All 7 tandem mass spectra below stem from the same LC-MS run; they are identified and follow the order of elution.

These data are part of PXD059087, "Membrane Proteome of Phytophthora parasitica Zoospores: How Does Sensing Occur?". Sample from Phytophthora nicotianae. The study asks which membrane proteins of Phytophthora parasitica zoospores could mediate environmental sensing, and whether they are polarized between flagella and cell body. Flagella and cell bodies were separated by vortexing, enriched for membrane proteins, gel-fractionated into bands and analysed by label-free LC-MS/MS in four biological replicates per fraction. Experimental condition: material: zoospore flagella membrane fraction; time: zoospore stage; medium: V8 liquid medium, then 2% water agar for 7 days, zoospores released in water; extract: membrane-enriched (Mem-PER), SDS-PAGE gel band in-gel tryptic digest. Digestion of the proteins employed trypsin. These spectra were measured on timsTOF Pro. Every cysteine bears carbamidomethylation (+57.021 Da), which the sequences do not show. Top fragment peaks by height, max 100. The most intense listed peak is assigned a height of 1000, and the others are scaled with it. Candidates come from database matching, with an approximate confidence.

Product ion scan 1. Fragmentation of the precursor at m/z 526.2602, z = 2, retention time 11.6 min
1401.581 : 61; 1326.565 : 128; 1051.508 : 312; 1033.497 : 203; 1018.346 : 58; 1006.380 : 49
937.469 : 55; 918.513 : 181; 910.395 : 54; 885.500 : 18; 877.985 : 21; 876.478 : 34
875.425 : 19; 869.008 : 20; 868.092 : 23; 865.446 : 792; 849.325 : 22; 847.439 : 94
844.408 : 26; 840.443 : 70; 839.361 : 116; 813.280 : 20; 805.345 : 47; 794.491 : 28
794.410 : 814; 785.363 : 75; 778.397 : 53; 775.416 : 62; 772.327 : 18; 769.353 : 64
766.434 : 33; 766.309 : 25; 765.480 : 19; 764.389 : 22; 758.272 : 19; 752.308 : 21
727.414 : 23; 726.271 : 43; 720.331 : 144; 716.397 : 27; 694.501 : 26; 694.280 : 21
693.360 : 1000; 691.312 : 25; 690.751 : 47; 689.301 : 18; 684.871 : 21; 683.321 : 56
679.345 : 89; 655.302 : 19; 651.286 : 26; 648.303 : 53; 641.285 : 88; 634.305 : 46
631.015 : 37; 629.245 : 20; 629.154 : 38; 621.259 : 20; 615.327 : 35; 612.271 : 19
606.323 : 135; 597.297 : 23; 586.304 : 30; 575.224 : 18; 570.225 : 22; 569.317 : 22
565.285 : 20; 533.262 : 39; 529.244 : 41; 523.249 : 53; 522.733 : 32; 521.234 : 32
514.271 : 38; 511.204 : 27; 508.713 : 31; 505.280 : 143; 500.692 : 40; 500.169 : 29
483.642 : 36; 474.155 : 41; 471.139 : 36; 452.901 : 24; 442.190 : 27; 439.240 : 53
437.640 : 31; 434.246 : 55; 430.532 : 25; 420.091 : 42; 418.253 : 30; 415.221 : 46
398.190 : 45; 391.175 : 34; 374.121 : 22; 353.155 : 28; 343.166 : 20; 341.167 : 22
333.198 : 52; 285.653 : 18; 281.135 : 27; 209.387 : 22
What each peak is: {"333.198": "y2", "434.246": "y3", "505.280": "y4", "606.323": "y5", "693.360": "y6", "794.410": "y7", "865.446": "y8", "847.439": "y8-H2O", "1051.508": "p"}
Putative IDs:
1. DAATSTATWK [99%]
Formula: C45H70N12O17 | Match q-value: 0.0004 | Residues the ladder does not order: D1-A2, W9-K10

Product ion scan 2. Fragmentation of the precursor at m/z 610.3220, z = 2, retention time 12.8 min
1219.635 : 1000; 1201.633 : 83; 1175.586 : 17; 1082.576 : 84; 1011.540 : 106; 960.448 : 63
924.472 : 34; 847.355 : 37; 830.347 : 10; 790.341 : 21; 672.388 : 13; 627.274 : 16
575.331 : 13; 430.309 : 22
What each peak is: {"430.309": "y4", "1011.540": "y9", "1082.576": "y10", "627.274": "b6", "790.341": "b7", "847.355": "b8", "960.448": "b9", "1219.635": "p"}
Putative IDs:
1. HASTTEYGLLK [99%]
Formula: C54H86N14O18 | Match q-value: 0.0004 | Residues the ladder does not order: S3-E6, L10-K11

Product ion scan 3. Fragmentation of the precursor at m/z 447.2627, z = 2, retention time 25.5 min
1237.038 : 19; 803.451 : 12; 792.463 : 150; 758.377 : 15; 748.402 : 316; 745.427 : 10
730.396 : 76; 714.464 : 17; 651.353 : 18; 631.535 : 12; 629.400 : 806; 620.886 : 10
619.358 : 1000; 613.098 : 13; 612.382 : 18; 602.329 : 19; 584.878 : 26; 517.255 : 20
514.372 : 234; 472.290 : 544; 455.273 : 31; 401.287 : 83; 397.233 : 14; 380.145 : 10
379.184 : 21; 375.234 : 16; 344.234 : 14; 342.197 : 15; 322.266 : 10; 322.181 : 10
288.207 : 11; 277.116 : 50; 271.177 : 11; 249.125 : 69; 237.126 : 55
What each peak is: {"288.207": "y2", "401.287": "y3", "514.372": "y4", "629.400": "y5", "792.463": "y6", "380.145": "b3", "271.177": "y2-NH3", "237.126": "a2"}
Putative IDs:
1. TYDILIR [99%]
Formula: C41H68N10O12 | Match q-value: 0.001 | Residues the ladder does not order: I6-R7
Further peaks fit a co-eluting peptide: FEFPVTR (2+, m/z 448.24): y3 375.234, y4 472.290, y5 619.358, y6 748.402

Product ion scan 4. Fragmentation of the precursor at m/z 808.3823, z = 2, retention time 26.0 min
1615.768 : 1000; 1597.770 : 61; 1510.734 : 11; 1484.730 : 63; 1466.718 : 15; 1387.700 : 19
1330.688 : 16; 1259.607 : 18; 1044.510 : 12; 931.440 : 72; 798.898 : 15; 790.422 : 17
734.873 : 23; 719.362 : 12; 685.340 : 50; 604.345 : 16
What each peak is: {"719.362": "y7", "931.440": "y9", "1044.510": "y10", "1259.607": "y12", "1484.730": "y14", "685.340": "b6", "1466.718": "y14-H2O", "1615.768": "p"}
Putative IDs:
1. MPQTNLPDDLADTGK [90%]
Formula: C67H110N18O26S | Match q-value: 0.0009 | Residues the ladder does not order: P2-Q3, T4-N5, P7-D8, D9-K15

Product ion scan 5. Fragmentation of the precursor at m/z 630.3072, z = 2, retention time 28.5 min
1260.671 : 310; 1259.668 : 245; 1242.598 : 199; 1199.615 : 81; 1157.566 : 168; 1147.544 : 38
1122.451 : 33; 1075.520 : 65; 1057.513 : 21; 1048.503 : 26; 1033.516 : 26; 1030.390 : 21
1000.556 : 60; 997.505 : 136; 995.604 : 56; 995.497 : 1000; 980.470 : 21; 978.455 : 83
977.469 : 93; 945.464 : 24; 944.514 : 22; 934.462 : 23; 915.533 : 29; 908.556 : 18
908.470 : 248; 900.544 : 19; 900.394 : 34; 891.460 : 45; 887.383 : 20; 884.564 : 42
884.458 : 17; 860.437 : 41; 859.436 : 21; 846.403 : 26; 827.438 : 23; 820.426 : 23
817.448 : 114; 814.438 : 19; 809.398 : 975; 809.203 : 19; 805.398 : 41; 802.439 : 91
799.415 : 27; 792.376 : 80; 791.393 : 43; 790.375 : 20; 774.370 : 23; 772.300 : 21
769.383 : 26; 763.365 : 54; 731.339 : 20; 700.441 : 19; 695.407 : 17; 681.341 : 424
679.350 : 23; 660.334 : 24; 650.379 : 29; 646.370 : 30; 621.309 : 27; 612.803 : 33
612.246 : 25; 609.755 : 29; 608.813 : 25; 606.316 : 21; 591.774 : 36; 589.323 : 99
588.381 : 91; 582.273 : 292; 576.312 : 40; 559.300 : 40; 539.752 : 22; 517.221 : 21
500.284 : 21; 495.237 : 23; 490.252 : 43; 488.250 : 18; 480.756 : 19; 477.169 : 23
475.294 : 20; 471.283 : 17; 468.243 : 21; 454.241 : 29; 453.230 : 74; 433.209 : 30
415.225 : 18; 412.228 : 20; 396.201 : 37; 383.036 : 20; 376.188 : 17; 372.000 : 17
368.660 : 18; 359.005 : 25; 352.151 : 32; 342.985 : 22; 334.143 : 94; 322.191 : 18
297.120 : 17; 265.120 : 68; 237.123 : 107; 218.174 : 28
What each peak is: {"322.191": "y2", "453.230": "y3", "582.273": "y4", "681.341": "y5", "809.398": "y6", "908.470": "y7", "995.497": "y8", "265.120": "b2", "352.151": "b3", "791.393": "y6-H2O", "792.376": "y6-NH3", "396.201": "y6-H2O++", "334.143": "b3-H2O", "433.209": "b4-H2O", "660.334": "b6-H2O", "790.375": "b7-NH3", "237.123": "a2", "621.309": "p-H2O++"}
Putative IDs:
1. TYSVQVEMFR [99%]
Formula: C56H86N14O17S | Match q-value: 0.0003 | Residues the ladder does not order: T1-Y2, F9-R10

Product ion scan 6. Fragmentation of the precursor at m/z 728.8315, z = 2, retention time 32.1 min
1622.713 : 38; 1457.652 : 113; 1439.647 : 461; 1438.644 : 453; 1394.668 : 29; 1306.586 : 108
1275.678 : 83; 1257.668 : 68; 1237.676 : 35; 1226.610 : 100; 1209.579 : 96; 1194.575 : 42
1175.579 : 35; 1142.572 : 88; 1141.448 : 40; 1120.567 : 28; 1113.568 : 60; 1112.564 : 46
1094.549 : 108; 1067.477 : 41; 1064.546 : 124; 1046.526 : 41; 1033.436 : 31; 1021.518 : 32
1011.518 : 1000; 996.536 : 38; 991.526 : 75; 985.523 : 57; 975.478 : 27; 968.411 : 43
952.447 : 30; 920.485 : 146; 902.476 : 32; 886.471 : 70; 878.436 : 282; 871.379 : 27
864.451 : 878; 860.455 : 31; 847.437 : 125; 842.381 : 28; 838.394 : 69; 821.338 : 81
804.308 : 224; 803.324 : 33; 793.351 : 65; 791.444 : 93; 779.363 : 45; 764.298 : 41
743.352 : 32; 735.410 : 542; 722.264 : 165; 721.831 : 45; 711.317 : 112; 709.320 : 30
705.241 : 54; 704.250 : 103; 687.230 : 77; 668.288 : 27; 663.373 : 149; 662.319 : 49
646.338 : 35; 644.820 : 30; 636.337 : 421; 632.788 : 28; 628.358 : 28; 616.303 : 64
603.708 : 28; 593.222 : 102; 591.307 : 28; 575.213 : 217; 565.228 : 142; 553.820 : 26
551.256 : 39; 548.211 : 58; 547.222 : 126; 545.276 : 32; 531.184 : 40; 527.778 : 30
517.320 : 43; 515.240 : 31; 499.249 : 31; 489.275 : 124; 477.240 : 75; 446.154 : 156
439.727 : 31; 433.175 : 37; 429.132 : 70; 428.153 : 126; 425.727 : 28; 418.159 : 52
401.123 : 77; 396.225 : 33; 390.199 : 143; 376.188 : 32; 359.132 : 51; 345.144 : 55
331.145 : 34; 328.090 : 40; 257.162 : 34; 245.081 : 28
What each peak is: {"390.199": "y3", "489.275": "y4", "636.337": "y5", "735.410": "y6", "864.451": "y7", "1011.518": "y8", "1112.564": "y9", "1226.610": "y10", "446.154": "b4", "593.222": "b5", "722.264": "b6", "821.338": "b7", "968.411": "b8", "1067.477": "b9", "257.162": "y2-H2O", "1094.549": "y9-H2O", "1209.579": "y10-NH3", "662.319": "y11-H2O++", "429.132": "b4-NH3", "575.213": "b5-H2O", "704.250": "b6-H2O", "705.241": "b6-NH3", "803.324": "b7-H2O", "804.308": "b7-NH3", "418.159": "a4", "565.228": "a5", "376.188": "int(FEV)", "477.240": "int(TFEV)", "1113.568": "y9 M+1"}
Putative IDs:
1. DDNTFEVFVDQK [99%]
Formula: C64H93N15O24 | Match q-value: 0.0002 | Residues the ladder does not order: D10-K12

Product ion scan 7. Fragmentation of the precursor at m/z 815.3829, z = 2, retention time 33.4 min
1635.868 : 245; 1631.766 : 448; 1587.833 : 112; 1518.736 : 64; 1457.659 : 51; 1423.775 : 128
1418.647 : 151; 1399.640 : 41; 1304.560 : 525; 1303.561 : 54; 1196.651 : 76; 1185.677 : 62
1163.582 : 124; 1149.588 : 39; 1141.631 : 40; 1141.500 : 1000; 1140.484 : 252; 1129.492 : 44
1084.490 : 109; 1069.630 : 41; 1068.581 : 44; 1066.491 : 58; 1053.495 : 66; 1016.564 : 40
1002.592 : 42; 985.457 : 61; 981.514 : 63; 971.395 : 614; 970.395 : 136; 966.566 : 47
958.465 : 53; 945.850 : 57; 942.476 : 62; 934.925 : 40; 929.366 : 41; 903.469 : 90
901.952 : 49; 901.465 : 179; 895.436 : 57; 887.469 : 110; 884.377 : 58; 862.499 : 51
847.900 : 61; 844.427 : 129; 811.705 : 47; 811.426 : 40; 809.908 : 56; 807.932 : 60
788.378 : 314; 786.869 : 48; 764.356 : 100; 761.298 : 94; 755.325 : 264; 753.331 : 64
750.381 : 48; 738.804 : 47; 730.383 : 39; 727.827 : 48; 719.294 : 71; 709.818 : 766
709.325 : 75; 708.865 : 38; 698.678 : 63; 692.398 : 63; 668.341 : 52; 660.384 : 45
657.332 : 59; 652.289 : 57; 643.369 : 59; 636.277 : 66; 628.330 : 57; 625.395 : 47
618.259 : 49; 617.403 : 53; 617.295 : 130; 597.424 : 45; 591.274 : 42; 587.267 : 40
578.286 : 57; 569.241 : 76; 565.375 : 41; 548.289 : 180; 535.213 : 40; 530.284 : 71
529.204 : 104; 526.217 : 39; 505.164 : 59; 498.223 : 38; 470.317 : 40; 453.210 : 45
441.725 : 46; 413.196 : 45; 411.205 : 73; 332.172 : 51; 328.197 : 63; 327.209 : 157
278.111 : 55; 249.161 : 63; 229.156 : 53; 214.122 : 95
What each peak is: {"453.210": "y3", "970.395": "y7", "1140.484": "y9", "1303.561": "y10", "652.289": "y10++", "214.122": "b2", "327.209": "b3", "660.384": "b6", "1399.640": "y11-NH3", "730.383": "b7-NH3"}
Putative IDs:
1. NVLYGISEWDDYR [90%]
Formula: C74H104N18O24 | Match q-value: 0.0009 | Residues the ladder does not order: N1-V2, G5-I6, S7-D10, D11-R13